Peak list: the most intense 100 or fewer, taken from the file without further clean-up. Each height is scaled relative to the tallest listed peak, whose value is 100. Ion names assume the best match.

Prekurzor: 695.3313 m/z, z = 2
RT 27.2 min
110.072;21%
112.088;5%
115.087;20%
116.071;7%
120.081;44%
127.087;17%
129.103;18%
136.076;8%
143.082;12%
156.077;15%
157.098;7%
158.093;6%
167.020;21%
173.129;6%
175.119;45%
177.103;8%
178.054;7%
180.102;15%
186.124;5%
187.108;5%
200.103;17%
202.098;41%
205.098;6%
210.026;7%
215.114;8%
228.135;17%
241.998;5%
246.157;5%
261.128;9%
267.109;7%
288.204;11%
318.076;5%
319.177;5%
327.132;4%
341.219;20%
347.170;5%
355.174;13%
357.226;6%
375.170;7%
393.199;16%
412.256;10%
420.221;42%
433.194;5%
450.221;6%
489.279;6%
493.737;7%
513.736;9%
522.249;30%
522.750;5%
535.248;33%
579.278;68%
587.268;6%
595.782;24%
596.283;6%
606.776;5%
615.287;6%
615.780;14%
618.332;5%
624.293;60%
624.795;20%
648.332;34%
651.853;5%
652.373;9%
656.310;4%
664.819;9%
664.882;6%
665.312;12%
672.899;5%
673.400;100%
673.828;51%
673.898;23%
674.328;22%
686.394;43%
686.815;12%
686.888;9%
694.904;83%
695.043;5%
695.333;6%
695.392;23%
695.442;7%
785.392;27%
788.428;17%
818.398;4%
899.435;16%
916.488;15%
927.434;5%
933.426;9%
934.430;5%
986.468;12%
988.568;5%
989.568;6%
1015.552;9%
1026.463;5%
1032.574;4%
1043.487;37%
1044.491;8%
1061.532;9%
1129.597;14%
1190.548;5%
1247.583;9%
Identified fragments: 110.072: Imm-H | 112.088: Imm-R-NH3 | 115.087: a1 | 120.081: Imm-F | 143.082: b1 | 158.093: y1-NH3 | 175.119: y1 | 177.103: internal GF-CO | 200.103: b2 | 205.098: internal GF | 246.157: y2 | 319.177: a3 | 347.170: b3 | 393.199: y7²⁺ | 420.221: y4 | 450.221: y8²⁺ | 493.737: y9²⁺ | 513.736: y10-NH3²⁺ | 522.249: y10²⁺ | 522.750: y10²⁺ iso1 | 535.248: y5 | 595.782: y11²⁺ | 596.283: y11²⁺ iso1 | 615.287: y12-H2O²⁺ | 615.780: y12-NH3²⁺ | 624.293: y12²⁺ | 624.795: y12²⁺ iso1 | 648.332: y6 | 686.815: precursor-NH3²⁺ | 695.333: precursor²⁺ | 785.392: y7 | 899.435: y8 | 986.468: y9 | 1026.463: y10-NH3 | 1043.487: y10 | 1044.491: y10 iso1 | 1190.548: y11 | 1247.583: y12
Best match: (carb)-VGFGSNHLDSSAR
Match confidence: fairly confident
Modified residues: carbamylation on the N-terminus
Elemental formula: C57H88N20O21
Mass error: +3.4 ppm
Cleavages seen: 11 of 12
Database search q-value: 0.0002
From protein: Putative NADH-quinone oxidoreductase, subunit G (NITINOP_1111, A0A0S4KUI4)
Residues: 357-369
Species: Candidatus Nitrospira
Residues whose order the peaks leave open: none

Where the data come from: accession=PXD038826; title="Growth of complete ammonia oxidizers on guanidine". This sample is of Candidatus Nitrospira inopinata origin. Protein digestion was performed with trypsin. The peptide ions were fragmented by HCD; the mass spectrometer was Q Exactive HF.